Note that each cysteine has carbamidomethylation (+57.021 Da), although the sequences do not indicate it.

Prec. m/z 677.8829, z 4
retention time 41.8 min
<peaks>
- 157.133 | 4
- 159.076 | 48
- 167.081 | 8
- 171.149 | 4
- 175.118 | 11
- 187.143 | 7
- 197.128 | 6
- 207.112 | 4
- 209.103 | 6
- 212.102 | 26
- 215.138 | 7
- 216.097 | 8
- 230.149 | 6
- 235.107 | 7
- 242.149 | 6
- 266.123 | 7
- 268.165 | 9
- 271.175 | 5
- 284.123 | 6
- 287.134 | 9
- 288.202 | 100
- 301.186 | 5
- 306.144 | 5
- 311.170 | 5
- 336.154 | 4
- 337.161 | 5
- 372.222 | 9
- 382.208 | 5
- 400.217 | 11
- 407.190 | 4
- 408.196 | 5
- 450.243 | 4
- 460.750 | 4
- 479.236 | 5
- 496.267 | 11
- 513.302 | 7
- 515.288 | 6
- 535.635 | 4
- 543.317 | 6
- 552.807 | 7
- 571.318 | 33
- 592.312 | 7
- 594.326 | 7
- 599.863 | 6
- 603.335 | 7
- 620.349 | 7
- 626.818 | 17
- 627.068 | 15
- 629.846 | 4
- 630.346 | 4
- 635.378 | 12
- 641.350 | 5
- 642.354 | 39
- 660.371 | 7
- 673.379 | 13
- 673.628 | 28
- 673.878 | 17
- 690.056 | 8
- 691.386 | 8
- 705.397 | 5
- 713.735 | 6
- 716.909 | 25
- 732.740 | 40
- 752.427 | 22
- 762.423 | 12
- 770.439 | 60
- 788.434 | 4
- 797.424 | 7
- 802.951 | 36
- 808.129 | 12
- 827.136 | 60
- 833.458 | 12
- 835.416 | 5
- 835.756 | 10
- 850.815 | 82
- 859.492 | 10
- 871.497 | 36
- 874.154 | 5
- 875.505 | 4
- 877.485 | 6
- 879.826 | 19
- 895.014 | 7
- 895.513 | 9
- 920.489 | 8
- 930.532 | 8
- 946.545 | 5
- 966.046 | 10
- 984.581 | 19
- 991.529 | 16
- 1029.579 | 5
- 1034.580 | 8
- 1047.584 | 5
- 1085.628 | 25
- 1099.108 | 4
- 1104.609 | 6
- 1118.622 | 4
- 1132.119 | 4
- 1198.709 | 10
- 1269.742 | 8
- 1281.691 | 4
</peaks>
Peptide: ASAGLLGAHAAAITAYALTLTKAPADLR (confident, 99%)
Formula: C121H202N34O36
Precursor mass error: +0.1 ppm
Share of listed intensity explained: 79%
Precursor neutral mass: 2707.502 Da
Residues whose order the peaks leave open: T21-K22, P24-D26
Identified fragments: 159.076 b2; 175.118 y1; 187.143 int IT-CO; 197.128 int IT-H2O; 207.112 int AY-CO; 209.103 int AH; 212.102 b3-H2O; 215.138 int IT; 216.097 int SAG; 230.149 int TK; 235.107 int AY; 242.149 int AGL; 266.123 int GAH; 271.175 y2-NH3; 284.123 int PAD; 287.134 b4; 288.202 y2; 301.186 int TKA; 306.144 int AYA; 336.154 int TAY; 337.161 int GAHA; 372.222 a5; 382.208 b5-H2O; 400.217 b5; 407.190 int TAYA; 460.750 b11++; 496.267 b12++; 513.302 b6; 535.635 y15+++; 543.317 y10++; 552.807 b13++; 571.318 y5; 594.326 b14-H2O++; 599.863 y11++; 603.335 b14++; 629.846 b15-H2O++; 630.346 b15-H2O++ isotope; 635.378 y12++; 642.354 y6; 673.379 p-H2O++++; 673.628 p-NH3++++; 673.878 p-NH3++++ isotope; 690.056 y20+++; 713.735 y21+++; 716.909 y13++; 732.740 y22+++; 752.427 y14++; 802.951 y15++; 808.129 y24+++; 827.136 y25+++; 850.815 y26+++; 859.492 y16++; 871.497 y8; 879.826 y27+++; 895.014 y17++; 895.513 y17++ isotope; 920.489 b11; 930.532 y18++; 966.046 y19++; 984.581 y9; 991.529 b12; 1034.580 y20++; 1085.628 y10; 1104.609 b13; 1198.709 y11; 1269.742 y12

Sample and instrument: For digestion, trypsin was used. Ion dissociation was performed by HCD.